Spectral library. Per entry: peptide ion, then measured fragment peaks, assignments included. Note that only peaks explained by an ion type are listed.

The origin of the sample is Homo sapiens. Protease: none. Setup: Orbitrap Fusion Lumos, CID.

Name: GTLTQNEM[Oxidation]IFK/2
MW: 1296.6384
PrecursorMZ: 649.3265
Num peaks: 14
294.181 23 y2
373.208 22 b4
407.265 13 y3
513.751 41 y8^2
554.301 24 y4
570.292 48 y9^2
683.341 37 y5
797.388 69 y6
925.449 47 y7
1004.472 30 b9
1026.491 100 y8
1133.525 22 b10-H2O
1134.521 22 b10-NH3
1151.547 50 b10
Est. probability: 99%